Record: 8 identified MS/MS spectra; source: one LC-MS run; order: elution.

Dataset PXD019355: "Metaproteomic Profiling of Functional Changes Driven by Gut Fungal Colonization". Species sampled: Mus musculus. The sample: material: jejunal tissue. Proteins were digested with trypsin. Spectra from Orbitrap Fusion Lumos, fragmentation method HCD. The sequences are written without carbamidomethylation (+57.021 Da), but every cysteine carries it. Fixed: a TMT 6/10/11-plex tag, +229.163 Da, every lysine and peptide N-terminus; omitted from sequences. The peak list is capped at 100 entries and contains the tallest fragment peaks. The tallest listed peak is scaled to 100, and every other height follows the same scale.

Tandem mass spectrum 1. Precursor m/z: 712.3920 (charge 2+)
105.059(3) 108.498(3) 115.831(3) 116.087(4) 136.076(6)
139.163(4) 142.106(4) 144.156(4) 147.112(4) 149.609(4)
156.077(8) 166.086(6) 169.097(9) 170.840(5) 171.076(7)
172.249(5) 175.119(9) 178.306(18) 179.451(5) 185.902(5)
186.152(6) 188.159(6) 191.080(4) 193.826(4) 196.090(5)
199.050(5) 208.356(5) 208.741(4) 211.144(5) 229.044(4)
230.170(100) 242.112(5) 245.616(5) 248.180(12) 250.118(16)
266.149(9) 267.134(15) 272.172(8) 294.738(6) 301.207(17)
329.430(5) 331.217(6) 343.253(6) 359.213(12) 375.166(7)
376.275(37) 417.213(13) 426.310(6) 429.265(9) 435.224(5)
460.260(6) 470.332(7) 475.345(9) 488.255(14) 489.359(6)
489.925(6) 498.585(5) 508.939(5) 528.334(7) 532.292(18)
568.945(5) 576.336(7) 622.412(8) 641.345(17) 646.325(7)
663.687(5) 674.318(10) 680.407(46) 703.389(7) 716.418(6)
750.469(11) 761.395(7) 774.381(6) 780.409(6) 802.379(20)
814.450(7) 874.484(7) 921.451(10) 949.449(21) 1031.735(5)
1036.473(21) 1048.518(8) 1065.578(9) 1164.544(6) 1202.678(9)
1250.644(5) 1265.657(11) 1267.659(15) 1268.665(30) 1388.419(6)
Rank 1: EEGEQFVK
Estimated probability: 99%
Lower-ranked matches: none
Fragment annotation:
m/z 230.170: tag ion
m/z 331.217: a1+
m/z 359.213: b1+
m/z 376.275: y1+
m/z 460.260: a2+
m/z 475.345: y2+
m/z 488.255: b2+
m/z 622.412: y3+
m/z 646.325: a4+
m/z 674.318: b4+
m/z 703.389: prec-H2O++
m/z 750.469: y4+
m/z 774.381: a5+
m/z 802.379: b5+
m/z 921.451: a6+
m/z 949.449: b6+
m/z 1048.518: b7+
m/z 1065.578: y7+

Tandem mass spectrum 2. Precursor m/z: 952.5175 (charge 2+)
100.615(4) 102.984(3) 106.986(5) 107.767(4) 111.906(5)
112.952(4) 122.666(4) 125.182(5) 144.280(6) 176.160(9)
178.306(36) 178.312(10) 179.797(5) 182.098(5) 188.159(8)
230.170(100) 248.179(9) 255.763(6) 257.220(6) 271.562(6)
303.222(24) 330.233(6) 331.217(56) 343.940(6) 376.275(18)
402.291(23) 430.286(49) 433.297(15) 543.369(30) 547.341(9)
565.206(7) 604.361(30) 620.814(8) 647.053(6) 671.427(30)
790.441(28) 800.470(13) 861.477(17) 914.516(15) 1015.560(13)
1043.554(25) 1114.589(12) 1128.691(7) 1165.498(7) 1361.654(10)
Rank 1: TVLQENEAWGNGK
Estimated probability: 99%
Lower-ranked matches: none
Fragment annotation:
m/z 230.170: tag ion
m/z 303.222: a1+
m/z 331.217: b1+
m/z 376.275: y1+
m/z 402.291: a2+
m/z 430.286: b2+
m/z 433.297: y2+
m/z 543.369: b3+
m/z 547.341: y3+
m/z 604.361: y4+
m/z 671.427: b4+
m/z 790.441: y5+
m/z 800.470: b5+
m/z 861.477: y6+
m/z 914.516: b6+
m/z 1015.560: a7+
m/z 1043.554: b7+
m/z 1114.589: b8+
m/z 1361.654: y10+

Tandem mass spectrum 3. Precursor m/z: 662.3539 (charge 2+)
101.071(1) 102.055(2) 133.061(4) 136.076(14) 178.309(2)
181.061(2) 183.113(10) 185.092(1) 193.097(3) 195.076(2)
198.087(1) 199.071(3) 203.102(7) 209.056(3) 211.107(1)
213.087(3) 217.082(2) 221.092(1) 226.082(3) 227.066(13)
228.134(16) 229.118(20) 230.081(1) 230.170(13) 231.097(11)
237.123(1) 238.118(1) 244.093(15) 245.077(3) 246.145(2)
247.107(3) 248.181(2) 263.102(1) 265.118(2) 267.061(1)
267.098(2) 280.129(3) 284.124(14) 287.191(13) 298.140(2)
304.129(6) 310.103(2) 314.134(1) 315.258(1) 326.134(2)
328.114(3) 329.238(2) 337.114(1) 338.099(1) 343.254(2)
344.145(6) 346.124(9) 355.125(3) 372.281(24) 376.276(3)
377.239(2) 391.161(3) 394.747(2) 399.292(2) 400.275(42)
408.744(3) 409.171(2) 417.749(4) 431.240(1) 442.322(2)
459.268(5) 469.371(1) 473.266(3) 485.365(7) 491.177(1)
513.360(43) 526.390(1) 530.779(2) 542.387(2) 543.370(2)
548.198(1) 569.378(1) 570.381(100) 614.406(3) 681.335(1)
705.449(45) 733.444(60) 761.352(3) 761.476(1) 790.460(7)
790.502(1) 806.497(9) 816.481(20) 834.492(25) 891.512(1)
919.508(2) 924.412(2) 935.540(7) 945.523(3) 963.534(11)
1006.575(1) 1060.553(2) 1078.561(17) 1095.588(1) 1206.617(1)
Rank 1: GILGYTEDQV
Estimated probability: 99%
Lower-ranked matches: none
Fragment annotation:
m/z 101.071: Imm-Q
m/z 102.055: Imm-E
m/z 136.076: Imm-Y
m/z 193.097: int GY-CO
m/z 203.102: int TE-CO
m/z 213.087: int TE-H2O
m/z 217.082: int ED-CO
m/z 221.092: int GY
m/z 227.066: int ED-H2O
m/z 228.134: y2-H2O+
m/z 229.118: y2-NH3+
m/z 230.170: tag ion
m/z 231.097: int TE
m/z 237.123: int YT-CO
m/z 244.093: int DQ
m/z 245.077: int ED
m/z 246.145: y2+
m/z 247.107: int YT-H2O
m/z 265.118: int YT
m/z 287.191: b1+
m/z 328.114: int TED-H2O
m/z 344.145: y3-NH3+
m/z 346.124: int TED
m/z 372.281: a2+
m/z 400.275: b2+
m/z 485.365: a3+
m/z 513.360: b3+
m/z 542.387: a4+
m/z 570.381: b4+
m/z 705.449: a5+
m/z 733.444: b5+
m/z 806.497: a6+
m/z 816.481: b6-H2O+
m/z 834.492: b6+
m/z 935.540: a7+
m/z 945.523: b7-H2O+
m/z 963.534: b7+
m/z 1060.553: b8-H2O+
m/z 1078.561: b8+
m/z 1206.617: b9+

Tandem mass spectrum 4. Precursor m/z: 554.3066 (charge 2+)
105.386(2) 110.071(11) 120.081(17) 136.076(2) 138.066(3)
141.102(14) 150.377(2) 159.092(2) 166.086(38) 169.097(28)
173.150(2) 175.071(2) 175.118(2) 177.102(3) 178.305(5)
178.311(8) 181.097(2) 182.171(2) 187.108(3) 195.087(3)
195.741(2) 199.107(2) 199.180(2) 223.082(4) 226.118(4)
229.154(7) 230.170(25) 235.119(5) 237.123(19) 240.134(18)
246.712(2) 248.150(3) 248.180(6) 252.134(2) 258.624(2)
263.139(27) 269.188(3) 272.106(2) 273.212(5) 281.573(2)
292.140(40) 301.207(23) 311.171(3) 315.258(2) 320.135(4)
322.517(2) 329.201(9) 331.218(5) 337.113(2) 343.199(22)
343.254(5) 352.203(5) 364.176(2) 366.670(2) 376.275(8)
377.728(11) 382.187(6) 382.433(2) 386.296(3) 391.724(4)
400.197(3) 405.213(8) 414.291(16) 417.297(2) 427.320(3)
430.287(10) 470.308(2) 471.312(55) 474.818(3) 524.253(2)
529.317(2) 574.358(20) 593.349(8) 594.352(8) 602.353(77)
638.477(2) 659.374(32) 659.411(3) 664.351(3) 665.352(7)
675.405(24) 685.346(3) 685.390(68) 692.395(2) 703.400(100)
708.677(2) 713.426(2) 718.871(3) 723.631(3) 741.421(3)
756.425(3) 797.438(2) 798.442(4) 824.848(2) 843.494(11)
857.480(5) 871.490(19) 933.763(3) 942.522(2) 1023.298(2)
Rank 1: ALGMTPAAF
Estimated probability: 99%
Lower-ranked matches: none
Fragment annotation:
m/z 120.081: Imm-F
m/z 141.102: int PA-CO
m/z 166.086: y1+
m/z 169.097: int PA
m/z 181.097: int TP-H2O
m/z 199.107: int TP
m/z 230.170: tag ion
m/z 237.123: y2+
m/z 240.134: int PAA
m/z 273.212: a1+
m/z 301.207: b1+
m/z 386.296: a2+
m/z 405.213: y4+
m/z 414.291: b2+
m/z 471.312: b3+
m/z 574.358: a4+
m/z 602.353: b4+
m/z 675.405: a5+
m/z 685.390: b5-H2O+
m/z 703.400: b5+
m/z 843.494: a7+
m/z 871.490: b7+
m/z 942.522: b8+

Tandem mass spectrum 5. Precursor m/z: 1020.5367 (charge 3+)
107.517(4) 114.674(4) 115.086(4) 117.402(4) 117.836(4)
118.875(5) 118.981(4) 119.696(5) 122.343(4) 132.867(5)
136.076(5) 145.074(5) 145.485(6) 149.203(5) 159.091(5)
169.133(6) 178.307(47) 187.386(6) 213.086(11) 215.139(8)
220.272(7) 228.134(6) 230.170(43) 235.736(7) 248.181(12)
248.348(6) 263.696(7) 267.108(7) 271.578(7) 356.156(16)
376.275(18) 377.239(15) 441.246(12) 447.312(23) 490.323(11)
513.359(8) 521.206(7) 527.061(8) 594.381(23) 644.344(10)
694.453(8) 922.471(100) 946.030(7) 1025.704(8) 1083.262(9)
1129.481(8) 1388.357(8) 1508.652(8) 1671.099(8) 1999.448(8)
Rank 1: FLTSEDVPGSNITGIFNDETVFAK
Estimated probability: 90%
Lower-ranked matches: none
Fragment annotation:
m/z 230.170: tag ion
m/z 356.156: int PGSN
m/z 376.275: y1+
m/z 377.239: b1+
m/z 447.312: y2+
m/z 490.323: b2+
m/z 594.381: y3+
m/z 922.471: b6+

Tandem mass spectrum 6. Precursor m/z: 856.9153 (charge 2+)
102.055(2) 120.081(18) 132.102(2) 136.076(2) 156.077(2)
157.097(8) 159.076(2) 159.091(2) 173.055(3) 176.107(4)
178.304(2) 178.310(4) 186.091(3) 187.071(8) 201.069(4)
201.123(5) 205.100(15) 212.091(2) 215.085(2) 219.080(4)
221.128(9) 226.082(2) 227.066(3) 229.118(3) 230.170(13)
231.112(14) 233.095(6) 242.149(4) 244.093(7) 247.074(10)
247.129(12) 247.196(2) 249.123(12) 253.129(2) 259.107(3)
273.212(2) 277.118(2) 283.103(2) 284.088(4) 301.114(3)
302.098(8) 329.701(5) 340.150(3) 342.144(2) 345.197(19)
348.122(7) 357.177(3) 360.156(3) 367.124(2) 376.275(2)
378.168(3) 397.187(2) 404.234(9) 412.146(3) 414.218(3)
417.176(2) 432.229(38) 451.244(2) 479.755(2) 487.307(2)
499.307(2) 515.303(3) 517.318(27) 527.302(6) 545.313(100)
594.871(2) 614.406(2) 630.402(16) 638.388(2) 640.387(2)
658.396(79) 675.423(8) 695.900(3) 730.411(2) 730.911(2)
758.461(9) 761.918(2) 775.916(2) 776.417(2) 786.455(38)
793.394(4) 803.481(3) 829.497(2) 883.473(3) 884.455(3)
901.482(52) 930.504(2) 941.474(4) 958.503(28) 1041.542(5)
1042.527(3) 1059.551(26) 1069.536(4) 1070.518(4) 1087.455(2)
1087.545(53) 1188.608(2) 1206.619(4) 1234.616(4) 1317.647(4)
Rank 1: DSLLQDGEFTMDL
Estimated probability: 99%
Lower-ranked matches: none
Fragment annotation:
m/z 102.055: Imm-E
m/z 120.081: Imm-F
m/z 132.102: y1+
m/z 159.076: int GE-CO
m/z 173.055: int DG
m/z 187.071: int GE
m/z 201.123: int SL
m/z 205.100: int TM-CO
m/z 215.085: int TM-H2O
m/z 219.080: int MD-CO
m/z 221.128: int FT-CO
m/z 229.118: y2-H2O+
m/z 230.170: tag ion
m/z 231.112: int FT-H2O
m/z 233.095: int TM
m/z 242.149: int LQ
m/z 244.093: int QD
m/z 247.074: int MD
m/z 247.129: y2+
m/z 249.123: int FT
m/z 259.107: int EF-H2O
m/z 277.118: int EF
m/z 284.088: int DGE-H2O
m/z 301.114: int QDG
m/z 302.098: int DGE
m/z 345.197: b1+
m/z 348.122: int TMD
m/z 357.177: int LQD
m/z 360.156: y3-H2O+
m/z 378.168: y3+
m/z 404.234: a2+
m/z 414.218: b2-H2O+
m/z 432.229: b2+
m/z 517.318: a3+
m/z 527.302: b3-H2O+
m/z 545.313: b3+
m/z 630.402: a4+
m/z 640.387: b4-H2O+
m/z 658.396: b4+
m/z 758.461: a5+
m/z 786.455: b5+
m/z 883.473: b6-H2O+
m/z 884.455: b6-NH3+
m/z 901.482: b6+
m/z 930.504: a7+
m/z 941.474: b7-NH3+
m/z 958.503: b7+
m/z 1059.551: a8+
m/z 1069.536: b8-H2O+
m/z 1070.518: b8-NH3+
m/z 1087.545: b8+
m/z 1206.619: a9+
m/z 1234.616: b9+
m/z 1317.647: b10-H2O+

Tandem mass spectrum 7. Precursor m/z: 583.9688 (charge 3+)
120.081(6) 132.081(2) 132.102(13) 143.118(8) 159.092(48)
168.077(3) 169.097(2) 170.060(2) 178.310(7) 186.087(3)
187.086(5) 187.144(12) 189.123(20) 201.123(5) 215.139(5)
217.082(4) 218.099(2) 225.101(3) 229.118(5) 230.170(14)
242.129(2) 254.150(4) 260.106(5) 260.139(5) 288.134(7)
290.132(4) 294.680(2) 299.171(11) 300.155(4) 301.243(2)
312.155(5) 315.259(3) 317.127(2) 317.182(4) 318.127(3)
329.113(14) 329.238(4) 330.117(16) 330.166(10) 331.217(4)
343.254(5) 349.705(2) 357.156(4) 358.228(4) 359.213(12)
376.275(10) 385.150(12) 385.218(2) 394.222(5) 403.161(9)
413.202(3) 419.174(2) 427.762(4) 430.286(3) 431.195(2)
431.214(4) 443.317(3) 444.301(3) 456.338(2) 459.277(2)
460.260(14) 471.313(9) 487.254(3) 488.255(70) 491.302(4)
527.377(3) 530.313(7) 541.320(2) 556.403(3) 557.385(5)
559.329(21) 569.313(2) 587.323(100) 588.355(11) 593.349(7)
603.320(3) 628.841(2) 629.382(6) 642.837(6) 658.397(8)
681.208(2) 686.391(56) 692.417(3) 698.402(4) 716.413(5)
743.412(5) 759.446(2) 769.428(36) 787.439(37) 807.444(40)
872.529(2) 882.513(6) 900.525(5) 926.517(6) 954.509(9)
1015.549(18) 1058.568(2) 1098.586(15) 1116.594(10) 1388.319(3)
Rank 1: EEVVTIDTWMQGL
Estimated probability: 99%
Lower-ranked matches: none
Fragment annotation:
m/z 132.102: y1+
m/z 159.092: Imm-W
m/z 186.087: int QG
m/z 187.144: int TI-CO
m/z 189.123: y2+
m/z 201.123: int VT
m/z 215.139: int TI
m/z 217.082: int DT
m/z 229.118: int EV
m/z 230.170: tag ion
m/z 260.106: int MQ
m/z 260.139: int TW-CO
m/z 288.134: int TW
m/z 290.132: int WM-CO
m/z 299.171: y3-H2O+
m/z 300.155: y3-NH3+
m/z 312.155: int TID-H2O
m/z 317.127: int MQG
m/z 317.182: y3+
m/z 318.127: int WM
m/z 330.166: int TID
m/z 331.217: a1+
m/z 359.213: b1+
m/z 385.150: int DTW-H2O
m/z 403.161: int DTW
m/z 419.174: int TWM
m/z 431.195: y4-NH3+
m/z 431.214: int TIDT
m/z 460.260: a2+
m/z 488.255: b2+
m/z 559.329: a3+
m/z 569.313: b3-H2O+
m/z 587.323: b3+
m/z 658.397: a4+
m/z 686.391: b4+
m/z 759.446: a5+
m/z 769.428: b5-H2O+
m/z 787.439: b5+
m/z 872.529: a6+
m/z 882.513: b6-H2O+
m/z 900.525: b6+
m/z 1015.549: b7+
m/z 1098.586: b8-H2O+
m/z 1116.594: b8+

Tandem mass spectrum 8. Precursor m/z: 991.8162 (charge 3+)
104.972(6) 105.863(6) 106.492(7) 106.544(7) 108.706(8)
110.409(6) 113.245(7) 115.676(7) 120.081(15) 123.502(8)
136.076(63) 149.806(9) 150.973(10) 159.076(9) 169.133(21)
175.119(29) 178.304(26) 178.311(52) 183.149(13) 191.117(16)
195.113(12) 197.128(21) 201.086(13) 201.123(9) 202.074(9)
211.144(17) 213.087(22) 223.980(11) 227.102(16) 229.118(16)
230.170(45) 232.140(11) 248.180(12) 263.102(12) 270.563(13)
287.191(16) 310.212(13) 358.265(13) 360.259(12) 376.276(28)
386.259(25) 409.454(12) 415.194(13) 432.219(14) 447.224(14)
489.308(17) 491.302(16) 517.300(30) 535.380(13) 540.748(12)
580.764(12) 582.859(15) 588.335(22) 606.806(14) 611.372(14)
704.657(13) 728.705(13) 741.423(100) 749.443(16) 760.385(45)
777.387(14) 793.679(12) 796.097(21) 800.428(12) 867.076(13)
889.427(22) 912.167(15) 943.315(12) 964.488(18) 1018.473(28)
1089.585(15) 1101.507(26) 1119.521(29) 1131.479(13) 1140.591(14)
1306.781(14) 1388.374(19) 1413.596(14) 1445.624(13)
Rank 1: GMVAGDEETYEVFAELFDPVIQER
Estimated probability: 90%
Lower-ranked matches: none
Fragment annotation:
m/z 120.081: Imm-F
m/z 136.076: Imm-Y
m/z 175.119: y1+
m/z 230.170: tag ion
m/z 287.191: b1+
m/z 310.212: int PVI
m/z 415.194: y3-NH3+
m/z 432.219: y3+
m/z 447.224: int EVFA
m/z 489.308: a3+
m/z 517.300: b3+
m/z 588.335: b4+
m/z 741.423: y6+
m/z 760.385: b6+
m/z 889.427: b7+
m/z 1018.473: b8+
m/z 1101.507: b9-H2O+
m/z 1119.521: b9+